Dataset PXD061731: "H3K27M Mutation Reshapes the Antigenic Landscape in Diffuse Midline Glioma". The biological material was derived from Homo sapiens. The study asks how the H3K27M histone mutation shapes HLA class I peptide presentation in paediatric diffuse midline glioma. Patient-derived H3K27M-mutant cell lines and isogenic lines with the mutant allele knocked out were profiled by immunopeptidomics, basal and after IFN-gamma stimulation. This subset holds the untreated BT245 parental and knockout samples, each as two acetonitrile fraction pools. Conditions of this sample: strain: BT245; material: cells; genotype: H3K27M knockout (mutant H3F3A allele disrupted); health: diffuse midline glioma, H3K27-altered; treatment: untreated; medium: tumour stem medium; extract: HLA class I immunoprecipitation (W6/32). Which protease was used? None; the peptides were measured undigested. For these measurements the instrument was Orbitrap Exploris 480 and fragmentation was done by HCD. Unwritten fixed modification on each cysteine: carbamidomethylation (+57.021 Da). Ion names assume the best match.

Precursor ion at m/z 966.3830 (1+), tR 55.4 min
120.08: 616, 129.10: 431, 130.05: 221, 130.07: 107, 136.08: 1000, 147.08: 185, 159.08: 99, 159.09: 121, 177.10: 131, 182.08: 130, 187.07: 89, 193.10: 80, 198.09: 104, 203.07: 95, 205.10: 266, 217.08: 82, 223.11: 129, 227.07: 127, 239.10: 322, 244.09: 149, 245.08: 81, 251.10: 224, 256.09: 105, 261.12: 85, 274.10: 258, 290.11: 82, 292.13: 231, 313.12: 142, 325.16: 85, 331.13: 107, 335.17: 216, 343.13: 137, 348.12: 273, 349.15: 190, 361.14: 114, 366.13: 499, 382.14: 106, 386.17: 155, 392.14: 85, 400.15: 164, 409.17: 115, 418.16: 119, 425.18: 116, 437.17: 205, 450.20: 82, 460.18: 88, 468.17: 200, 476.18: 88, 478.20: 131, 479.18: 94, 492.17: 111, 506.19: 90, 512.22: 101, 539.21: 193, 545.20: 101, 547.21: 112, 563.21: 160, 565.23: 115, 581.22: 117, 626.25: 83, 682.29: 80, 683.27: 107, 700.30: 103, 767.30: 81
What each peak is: 182.08 is y1 | 239.10 is y2 | 386.17 is y3 | 251.10 is b2 | 366.13 is b3 | 437.17 is b4 | 581.22 is b6 | 425.18 is y4-H2O | 512.22 is y5-H2O | 506.19 is b5-H2O | 563.21 is b6-H2O | 767.30 is b8-H2O | 223.11 is a2 | 409.17 is a4 | 256.09 is internal SDA-H2O | 274.10 is internal SDA | 292.13 is internal SGF | 349.15 is internal SGFG | 361.14 is internal SDAS | 120.08 is immonium F | 136.08 is immonium Y
Candidate: YSDASGFGY
Reliability: very high
Modified residues: none
Theoretical neutral mass: 965.3767 Da
Matched intensity: 47%
Observed mass: 965.376 Da
Order not fixed by the main ion series: Y1-S2, S5-G6